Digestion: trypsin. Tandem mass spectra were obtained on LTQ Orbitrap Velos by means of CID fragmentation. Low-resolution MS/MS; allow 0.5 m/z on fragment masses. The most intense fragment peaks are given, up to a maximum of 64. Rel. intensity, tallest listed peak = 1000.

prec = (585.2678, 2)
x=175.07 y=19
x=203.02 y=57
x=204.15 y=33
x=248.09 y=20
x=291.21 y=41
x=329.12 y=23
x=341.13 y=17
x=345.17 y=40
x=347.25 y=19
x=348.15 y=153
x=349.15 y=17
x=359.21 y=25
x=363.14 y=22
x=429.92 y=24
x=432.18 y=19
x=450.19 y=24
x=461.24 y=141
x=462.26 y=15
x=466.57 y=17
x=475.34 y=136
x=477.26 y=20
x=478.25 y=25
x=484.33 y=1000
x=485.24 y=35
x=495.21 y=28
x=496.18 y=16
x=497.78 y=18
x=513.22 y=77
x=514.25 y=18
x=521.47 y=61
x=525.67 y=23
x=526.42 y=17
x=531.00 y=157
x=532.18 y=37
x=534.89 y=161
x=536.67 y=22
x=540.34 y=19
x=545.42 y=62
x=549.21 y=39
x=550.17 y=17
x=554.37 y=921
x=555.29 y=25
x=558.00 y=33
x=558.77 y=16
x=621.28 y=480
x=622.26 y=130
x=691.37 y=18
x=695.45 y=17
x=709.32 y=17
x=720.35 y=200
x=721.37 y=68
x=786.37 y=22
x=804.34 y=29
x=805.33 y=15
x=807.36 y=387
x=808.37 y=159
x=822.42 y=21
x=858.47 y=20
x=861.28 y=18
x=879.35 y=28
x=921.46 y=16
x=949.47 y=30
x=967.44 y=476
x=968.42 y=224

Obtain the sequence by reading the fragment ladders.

The precursor ion at m/z 585.2678 carries charge 2+, so its neutral mass is 1168.521 Da.

y ladder, starting at 19.018 for water plus a proton, read from the C-terminus:
y2 204.15: +185.13 = possibly A + N, or G + K/Q
y3 291.21: +87.06 = S
y4 348.15: +56.94 = G
y5 461.24: +113.09 = L/I
y6 621.28: +160.04 = C(+57.02)
y7 720.35: +99.07 = V
y8 807.36: +87.01 = S
y9 967.44: +160.08 = C(+57.02)
The gap from the last y ion to the whole peptide (MH+) is 202.09, which corresponds to possibly A + M, or D + S, or T + T

The b series is read from the N-terminus and starts from a proton (1.007):
b2 203.02: +202.01 = possibly A + M, or D + S, or T + T
b3 363.14: +160.12 = C(+57.02)
b4 450.19: +87.05 = S
b5 549.21: +99.02 = V
b7 822.42: +273.21 = possibly C(+57.02) + L/I, or S + W
b8 879.35: +56.93 = G
Last b ion to whole peptide (MH+, less water): 272.17 = an unread stretch

Partial sequence: [gap 202.01]C(cam)SVC(cam)LGS[gap 185.13]. L = Leu or Ile.

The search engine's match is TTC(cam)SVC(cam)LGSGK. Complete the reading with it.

The gap of 202.01 is TT, calculated 202.095.
The gap of 185.13 is GK, calculated 185.116.
The whole peptide comes to 1168.522 Da, against 1168.521 measured.

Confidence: 0.99
Explained peaks:
484.33 → y9(2+)
621.28 → y6
967.44 → y9
807.36 → y8
968.42 → y9 M+1
720.35 → y7
534.89 → y10(2+)
808.37 → y8 M+1
348.15 → y4
461.24 → y5
475.34 → y9-H2O(2+)
622.26 → y6 M+1
721.37 → y7 M+1
203.02 → b2
291.21 → y3
345.17 → b3-H2O
549.21 → b5
204.15 → y2
949.47 → y9-H2O
804.34 → b7-H2O
879.35 → b8
450.19 → b4
363.14 → b3
822.42 → b7
550.17 → b5 M+1
805.33 → b7-H2O M+1
462.26 → y5 M+1